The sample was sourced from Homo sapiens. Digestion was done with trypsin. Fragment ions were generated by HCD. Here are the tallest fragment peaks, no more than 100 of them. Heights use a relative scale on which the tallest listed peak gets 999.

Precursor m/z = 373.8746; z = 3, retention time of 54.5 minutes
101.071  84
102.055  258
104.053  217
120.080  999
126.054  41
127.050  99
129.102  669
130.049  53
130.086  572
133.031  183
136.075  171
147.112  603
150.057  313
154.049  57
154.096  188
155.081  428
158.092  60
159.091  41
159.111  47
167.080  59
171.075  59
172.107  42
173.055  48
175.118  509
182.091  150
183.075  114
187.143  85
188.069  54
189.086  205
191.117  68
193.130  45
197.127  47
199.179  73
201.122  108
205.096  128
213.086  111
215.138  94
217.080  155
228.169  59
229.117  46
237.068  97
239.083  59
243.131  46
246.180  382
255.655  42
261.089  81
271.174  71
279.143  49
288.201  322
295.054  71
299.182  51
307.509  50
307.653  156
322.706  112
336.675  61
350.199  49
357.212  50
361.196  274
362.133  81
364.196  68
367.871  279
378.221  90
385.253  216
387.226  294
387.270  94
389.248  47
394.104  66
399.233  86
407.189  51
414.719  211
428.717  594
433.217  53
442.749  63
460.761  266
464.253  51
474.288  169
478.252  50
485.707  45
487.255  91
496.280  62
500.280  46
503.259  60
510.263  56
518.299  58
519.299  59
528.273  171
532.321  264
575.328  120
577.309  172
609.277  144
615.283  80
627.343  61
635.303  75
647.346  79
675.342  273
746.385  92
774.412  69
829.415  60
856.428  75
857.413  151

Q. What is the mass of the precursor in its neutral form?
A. Subtract 1.00728 from the m/z and multiply the result by 3: 1118.602 Da.

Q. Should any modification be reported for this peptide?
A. Modifications to report: none.

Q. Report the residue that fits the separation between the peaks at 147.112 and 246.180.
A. Between the peaks lies a gap of 99.068, matching valine (V), for which the residue mass is 99.068.

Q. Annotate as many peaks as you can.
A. 147.112 y1 +K, 246.180 y2 +V, 322.706 y5++ +RLE, 387.226 y6++ +E, 460.761 y7++ +F, 307.509 y7+++, 496.280 y8++ +A, 487.255 b8++, 129.102 y1-H2O, 130.086 y1-NH3, 228.169 y2-H2O, 357.212 y3-H2O, 378.221 y6-H2O++, 182.091 b2-H2O, 183.075 b2-NH3, 615.283 b5-NH3, 307.653 b5-H2O++, 364.196 b6-H2O++, 856.428 b7-H2O, 857.413 b7-NH3, 428.717 b7-H2O++, 478.252 b8-H2O++, 101.071 a1, 172.107 a2, 367.871 precursor-H2O+++, 399.233 internal ERL, 433.217 internal FER, 528.273 internal ERLE, 102.055 immonium E, 120.080 immonium F

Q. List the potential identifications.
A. QAFERLEVK
Conf.: 99%